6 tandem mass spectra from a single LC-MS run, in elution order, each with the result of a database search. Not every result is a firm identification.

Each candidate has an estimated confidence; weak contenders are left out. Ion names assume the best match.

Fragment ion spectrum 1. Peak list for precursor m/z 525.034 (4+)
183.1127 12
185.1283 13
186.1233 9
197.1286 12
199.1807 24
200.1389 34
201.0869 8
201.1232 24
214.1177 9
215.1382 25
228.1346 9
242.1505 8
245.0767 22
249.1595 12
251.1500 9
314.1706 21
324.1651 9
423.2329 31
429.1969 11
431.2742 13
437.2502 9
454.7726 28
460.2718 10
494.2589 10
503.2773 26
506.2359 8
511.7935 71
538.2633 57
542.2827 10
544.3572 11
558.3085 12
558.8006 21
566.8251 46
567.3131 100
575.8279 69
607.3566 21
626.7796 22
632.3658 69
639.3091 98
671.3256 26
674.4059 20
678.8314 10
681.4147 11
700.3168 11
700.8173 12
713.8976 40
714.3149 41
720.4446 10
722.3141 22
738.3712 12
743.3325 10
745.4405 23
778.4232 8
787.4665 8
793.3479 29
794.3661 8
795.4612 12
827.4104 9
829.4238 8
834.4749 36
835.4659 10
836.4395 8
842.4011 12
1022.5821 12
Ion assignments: 431.2742 (y3), 544.3572 (y4), 681.4147 (y5), 795.4612 (y6), 454.7726 (y7++), 1022.5821 (y8), 511.7935 (y8++), 575.8279 (y9++), 632.3658 (y10++), 713.8976 (y11++), 778.4232 (y12++), 185.1283 (b2), 314.1706 (b3), 542.2827 (b5), 671.3256 (b6), 503.2773 (y8-NH3++), 567.3131 (y9-NH3++), 827.4104 (y13-NH3++), 429.1969 (AELD internal)
Interpretation: LAELDEYLQNLNHIQRK - near certain
Formula: C92H149N27O29 | Backbone bonds with an ion: 12 of 16 | Precursor neutral mass: 2096.107 Da

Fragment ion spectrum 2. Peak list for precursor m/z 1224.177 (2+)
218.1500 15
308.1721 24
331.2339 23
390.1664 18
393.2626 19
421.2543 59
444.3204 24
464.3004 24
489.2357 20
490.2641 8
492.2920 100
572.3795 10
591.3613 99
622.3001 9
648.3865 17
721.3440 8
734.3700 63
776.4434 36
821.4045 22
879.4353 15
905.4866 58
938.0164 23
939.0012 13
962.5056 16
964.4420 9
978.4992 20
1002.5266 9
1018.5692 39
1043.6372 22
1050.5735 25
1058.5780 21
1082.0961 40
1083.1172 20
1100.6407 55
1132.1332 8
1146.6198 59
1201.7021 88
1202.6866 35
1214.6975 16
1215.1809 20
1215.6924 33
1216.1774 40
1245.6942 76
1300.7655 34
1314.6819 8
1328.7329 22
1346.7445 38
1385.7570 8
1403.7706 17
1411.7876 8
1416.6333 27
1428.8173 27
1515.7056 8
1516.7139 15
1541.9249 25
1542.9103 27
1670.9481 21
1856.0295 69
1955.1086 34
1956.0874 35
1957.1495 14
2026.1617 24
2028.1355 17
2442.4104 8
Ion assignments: 218.1500 (y2), 331.2339 (y3), 444.3204 (y4), 572.3795 (y5), 1043.6372 (y9), 1100.6407 (y10), 1201.7021 (y11), 1300.7655 (y12), 1428.8173 (y13), 1541.9249 (y14), 1670.9481 (y15), 1856.0295 (y17), 1955.1086 (y18), 2026.1617 (y19), 1082.0961 (y20++), 421.2543 (b4), 492.2920 (b5), 591.3613 (b6), 648.3865 (b7), 776.4434 (b8), 905.4866 (b9), 1018.5692 (b10), 1146.6198 (b11), 1245.6942 (b12), 1346.7445 (b13), 1403.7706 (b14), 938.0164 (b18++), 1058.5780 (b20++), 1411.7876 (y13-NH3), 1328.7329 (b13-H2O), 1385.7570 (b14-H2O), 393.2626 (a4), 464.3004 (a5), 1214.6975 (precursor-H2O++), 1215.1809 (precursor-NH3++), 308.1721 (VHA internal), 1215.6924 (precursor-NH3++ iso1)
Interpretation: AIVHAVGQELQVTGPFNLQLIAK isolated at M+1 - very likely
Formula: C112H184N30O31 | Backbone bonds with an ion: 16 of 22 | Precursor neutral mass: 2446.339 Da (M+1 peak)

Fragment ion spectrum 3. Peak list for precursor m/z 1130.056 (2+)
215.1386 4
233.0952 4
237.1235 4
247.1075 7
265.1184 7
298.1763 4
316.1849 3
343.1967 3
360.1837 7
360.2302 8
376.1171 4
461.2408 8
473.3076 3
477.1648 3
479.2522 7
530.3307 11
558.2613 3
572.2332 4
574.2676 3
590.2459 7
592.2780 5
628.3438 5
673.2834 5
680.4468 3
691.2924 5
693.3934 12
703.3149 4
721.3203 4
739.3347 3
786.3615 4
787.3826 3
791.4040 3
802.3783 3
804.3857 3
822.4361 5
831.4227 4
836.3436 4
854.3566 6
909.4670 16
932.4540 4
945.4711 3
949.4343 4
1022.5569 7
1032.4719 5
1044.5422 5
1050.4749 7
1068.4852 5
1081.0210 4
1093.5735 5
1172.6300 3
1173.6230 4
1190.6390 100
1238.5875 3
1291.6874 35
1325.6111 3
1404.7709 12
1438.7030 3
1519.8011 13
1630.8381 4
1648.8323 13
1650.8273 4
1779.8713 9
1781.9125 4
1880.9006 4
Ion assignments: 360.2302 (y3), 473.3076 (y4), 530.3307 (y5), 693.3934 (y6), 822.4361 (y7), 909.4670 (y8), 1022.5569 (y9), 1093.5735 (y10), 1190.6390 (y11), 1291.6874 (y12), 1404.7709 (y13), 1519.8011 (y14), 1648.8323 (y15), 1779.8713 (y16), 1880.9006 (y17), 265.1184 (b2), 479.2522 (b4), 739.3347 (b6), 854.3566 (b7), 1068.4852 (b9), 343.1967 (y3-NH3), 1172.6300 (y11-H2O), 1173.6230 (y11-NH3), 1630.8381 (y15-H2O), 932.4540 (y17-NH3++), 247.1075 (b2-H2O), 461.2408 (b4-H2O), 592.2780 (b5-H2O), 721.3203 (b6-H2O), 836.3436 (b7-H2O), 949.4343 (b8-H2O), 1050.4749 (b9-H2O), 237.1235 (a2), 215.1386 (TL internal), 233.0952 (TM internal), 298.1763 (TLT-H2O internal), 316.1849 (TLT internal), 376.1171 (MED internal), 477.1648 (TMED internal)
Interpretation: YTLTMEDLTPALSEYGINVK isolated at M+1 - very likely
Formula: C101H160N22O34S | Backbone bonds with an ion: 16 of 19 | Precursor neutral mass: 2258.097 Da (M+1 peak)

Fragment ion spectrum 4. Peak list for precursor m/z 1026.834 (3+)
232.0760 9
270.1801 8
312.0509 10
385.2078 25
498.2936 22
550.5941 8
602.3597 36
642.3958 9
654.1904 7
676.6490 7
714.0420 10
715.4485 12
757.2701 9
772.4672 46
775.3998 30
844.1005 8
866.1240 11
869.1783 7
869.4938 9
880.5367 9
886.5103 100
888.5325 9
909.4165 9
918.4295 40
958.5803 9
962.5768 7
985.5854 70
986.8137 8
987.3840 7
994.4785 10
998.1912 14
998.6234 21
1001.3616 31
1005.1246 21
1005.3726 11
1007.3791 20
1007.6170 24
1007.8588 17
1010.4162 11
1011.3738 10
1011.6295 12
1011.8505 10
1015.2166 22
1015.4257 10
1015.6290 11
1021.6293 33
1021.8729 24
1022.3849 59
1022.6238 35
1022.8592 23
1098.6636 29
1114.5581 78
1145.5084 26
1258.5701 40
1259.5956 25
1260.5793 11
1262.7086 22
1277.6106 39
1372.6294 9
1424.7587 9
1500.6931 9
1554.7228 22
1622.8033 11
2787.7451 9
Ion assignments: 602.3597 (y5), 715.4485 (y6), 772.4672 (y7), 886.5103 (y8), 985.5854 (y9), 1098.6636 (y10), 232.0760 (b2), 1145.5084 (b10), 1258.5701 (b11), 1372.6294 (b12), 1500.6931 (b13), 869.4938 (y8-NH3)
Interpretation: AC[Carbamidomethyl]GYDSLQHLINQN[Deamidated]SDYLVNGISLNLR - toss-up / AC[Carbamidomethyl]GYDSLQHLINQNSDYLVNGISLNLR isolated at M+1 - long shot
Deamidation and a 13C precursor both add about 1 Da.
Precursor neutral mass: 3077.480 Da

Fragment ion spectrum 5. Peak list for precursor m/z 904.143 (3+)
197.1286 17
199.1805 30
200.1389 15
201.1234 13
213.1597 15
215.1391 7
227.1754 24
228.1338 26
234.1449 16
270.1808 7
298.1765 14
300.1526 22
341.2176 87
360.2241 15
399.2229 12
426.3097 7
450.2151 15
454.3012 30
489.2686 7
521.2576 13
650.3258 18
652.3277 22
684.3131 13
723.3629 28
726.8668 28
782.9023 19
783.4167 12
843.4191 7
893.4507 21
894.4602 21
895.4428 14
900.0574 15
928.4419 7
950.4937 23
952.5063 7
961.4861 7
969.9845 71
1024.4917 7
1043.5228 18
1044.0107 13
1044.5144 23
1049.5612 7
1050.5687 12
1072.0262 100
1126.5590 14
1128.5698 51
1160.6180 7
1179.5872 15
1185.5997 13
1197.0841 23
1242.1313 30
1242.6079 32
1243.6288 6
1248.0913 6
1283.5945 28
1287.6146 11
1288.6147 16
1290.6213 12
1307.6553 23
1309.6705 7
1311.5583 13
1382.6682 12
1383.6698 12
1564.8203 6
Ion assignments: 234.1449 (y2), 450.2151 (y4), 521.2576 (y5), 684.3131 (y6), 928.4419 (y8), 969.9845 (y18++), 1043.5228 (y19++), 1072.0262 (y20++), 1128.5698 (y21++), 1242.1313 (y23++), 227.1754 (b2), 341.2176 (b3), 454.3012 (b4), 1382.6682 (y13-H2O), 199.1805 (a2), 426.3097 (a4), 200.1389 (IN-CO internal), 201.1234 (LS internal), 228.1338 (IN internal), 1383.6698 (y13-H2O iso1)
Interpretation: IINLLGFPGDRLQGLSSLMYASESK isolated at M+1 - very likely
Formula: C121H197N31O37S | Backbone bonds with an ion: 11 of 24 | Precursor neutral mass: 2709.407 Da (M+1 peak)

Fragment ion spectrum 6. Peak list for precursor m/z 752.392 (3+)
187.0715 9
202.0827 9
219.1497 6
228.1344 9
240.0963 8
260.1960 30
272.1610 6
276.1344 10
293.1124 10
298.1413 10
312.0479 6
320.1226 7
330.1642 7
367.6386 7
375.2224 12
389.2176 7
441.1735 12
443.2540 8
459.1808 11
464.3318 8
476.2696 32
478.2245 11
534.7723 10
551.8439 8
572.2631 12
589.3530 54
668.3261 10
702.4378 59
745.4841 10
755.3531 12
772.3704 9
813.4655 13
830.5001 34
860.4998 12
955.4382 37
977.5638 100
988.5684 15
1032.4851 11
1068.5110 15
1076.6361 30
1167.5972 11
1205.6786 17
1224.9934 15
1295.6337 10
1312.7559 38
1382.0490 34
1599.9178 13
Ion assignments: 260.1960 (y2), 375.2224 (y3), 476.2696 (y4), 589.3530 (y5), 702.4378 (y6), 830.5001 (y7), 977.5638 (y8), 1076.6361 (y9), 1205.6786 (y10), 187.0715 (b2), 459.1808 (b5), 572.2631 (b6), 772.3704 (b8), 813.4655 (y7-NH3), 441.1735 (b5-H2O), 668.3261 (b7-NH3), 755.3531 (b8-NH3), 202.0827 (NS internal), 272.1610 (SAL internal), 276.1344 (FQ internal), 293.1124 (YE internal), 330.1642 (LTD internal), 389.2176 (FQL internal), 478.2245 (LSNY internal)
Interpretation: DANSALLSNYEVFQLLTDLK isolated at M+1 - likely / DANSALLSN[Deamidated]YEVFQLLTDLK - long shot
Deamidation and a 13C precursor both add about 1 Da.
Precursor neutral mass: 2254.154 Da (M+1 peak)

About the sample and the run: Material from Homo sapiens was analysed. Sample conditions: material: cell lysate tryptic digest; method: 1D RP UHPLC-MS/MS, 600 min gradient. Proteolysis: trypsin. Fragmentation method: HCD.